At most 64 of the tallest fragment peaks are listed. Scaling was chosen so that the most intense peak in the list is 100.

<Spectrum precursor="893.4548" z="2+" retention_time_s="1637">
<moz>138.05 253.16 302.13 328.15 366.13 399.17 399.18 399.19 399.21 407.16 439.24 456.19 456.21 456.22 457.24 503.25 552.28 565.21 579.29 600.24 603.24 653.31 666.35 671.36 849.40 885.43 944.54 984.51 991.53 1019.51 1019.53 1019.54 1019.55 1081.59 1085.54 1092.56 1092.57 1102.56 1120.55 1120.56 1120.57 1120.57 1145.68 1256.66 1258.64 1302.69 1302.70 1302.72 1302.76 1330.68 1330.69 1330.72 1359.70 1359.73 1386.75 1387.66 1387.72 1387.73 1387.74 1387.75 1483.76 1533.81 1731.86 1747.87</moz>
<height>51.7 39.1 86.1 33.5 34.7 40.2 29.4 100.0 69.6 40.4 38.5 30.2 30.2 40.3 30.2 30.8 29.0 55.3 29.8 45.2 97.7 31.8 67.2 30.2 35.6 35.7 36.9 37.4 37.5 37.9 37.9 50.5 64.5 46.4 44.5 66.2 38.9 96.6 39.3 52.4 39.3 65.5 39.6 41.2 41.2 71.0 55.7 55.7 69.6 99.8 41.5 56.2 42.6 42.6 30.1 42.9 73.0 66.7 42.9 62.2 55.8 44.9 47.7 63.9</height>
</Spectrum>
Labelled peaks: 399.19 y4; 1102.56 b10-H2O; 302.13 b3; 1387.72 b13; 666.35 y7; 1302.70 a12; 1359.73 a13; 1330.69 b12; 1256.66 y12; 1120.57 b10; 1019.51 b9; 849.40 b7; 456.21 y5
Sequence: SDVEVYRAVTPLGPPDA 0.90
Chemical formula: C79H124N20O27 | Calculated mass: 1784.8945 Da | Cleavages seen: 7 of 16 | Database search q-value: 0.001 | Protein match: HLA class II histocompatibility antigen, DQ beta 1 chain (HLA-DQB1, P01920) | Position in protein: 74-90 | Taxon: Homo sapiens | Stretches of unproven order: S1-V3, E4-V5, Y6-R7, A8-V9, P11-L12, P14-A17

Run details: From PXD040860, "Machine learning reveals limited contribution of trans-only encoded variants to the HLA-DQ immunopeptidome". The sample derives from Homo sapiens. Sample conditions: run type: fraction series; strain: IHW09043; material: HLA-homozygous B lymphoblastoid cells; medium: RPMI with 15% fetal bovine serum and sodium pyruvate; extract: HLA-DQ-bound peptides (SPVL3 antibody affinity eluate); fraction: RP-HPLC fraction 21. Undigested sample; no protease applied. MS used: TripleTOF 5600.